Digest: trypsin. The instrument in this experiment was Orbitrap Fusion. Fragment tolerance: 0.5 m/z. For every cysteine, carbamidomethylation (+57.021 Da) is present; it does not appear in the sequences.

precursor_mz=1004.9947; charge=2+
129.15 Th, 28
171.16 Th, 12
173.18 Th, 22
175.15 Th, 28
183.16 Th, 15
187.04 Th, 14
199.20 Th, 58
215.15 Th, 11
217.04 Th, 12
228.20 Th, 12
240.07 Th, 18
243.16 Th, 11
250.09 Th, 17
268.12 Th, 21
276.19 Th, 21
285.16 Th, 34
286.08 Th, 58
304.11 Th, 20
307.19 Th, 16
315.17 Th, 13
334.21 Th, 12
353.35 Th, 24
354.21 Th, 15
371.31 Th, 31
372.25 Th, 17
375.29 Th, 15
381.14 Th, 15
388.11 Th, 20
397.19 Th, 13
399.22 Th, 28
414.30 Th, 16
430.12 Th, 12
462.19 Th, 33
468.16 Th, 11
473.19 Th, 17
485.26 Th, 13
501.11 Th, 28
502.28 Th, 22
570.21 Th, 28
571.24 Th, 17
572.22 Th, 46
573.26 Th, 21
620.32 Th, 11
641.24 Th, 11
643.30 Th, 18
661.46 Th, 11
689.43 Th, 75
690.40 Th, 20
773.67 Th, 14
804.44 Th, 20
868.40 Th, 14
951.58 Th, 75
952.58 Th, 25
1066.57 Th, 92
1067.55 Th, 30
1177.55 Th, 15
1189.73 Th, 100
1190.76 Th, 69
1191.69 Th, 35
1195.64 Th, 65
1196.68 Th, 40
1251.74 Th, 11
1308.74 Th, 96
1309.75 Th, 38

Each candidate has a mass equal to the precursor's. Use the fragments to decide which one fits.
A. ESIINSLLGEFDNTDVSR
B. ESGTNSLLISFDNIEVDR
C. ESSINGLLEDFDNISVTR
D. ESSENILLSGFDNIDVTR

Pick C, ESSINGLLEDFDNISVTR. Matched b and y ions by option: 3 for A, 5 for B, 12 for C and 7 for D.

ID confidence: 99%
Annotation: 1308.74 = y11, 1066.57 = y9, 951.58 = y8, 689.43 = y6, 1195.64 = y10, 286.08 = b3-H2O, 199.20 = b2-H2O, 1196.68 = y10 isotope, 1309.75 = y11 isotope, 462.19 = y4, 1067.55 = y9 isotope, 570.21 = b6-H2O, 175.15 = y1, 399.22 = b4-H2O, 952.58 = y8 isotope, 276.19 = y2 or a3, 304.11 = b3, 804.44 = y7, 690.40 = y6 isotope, 1177.55 = y10-H2O, 375.29 = y3, 217.04 = b2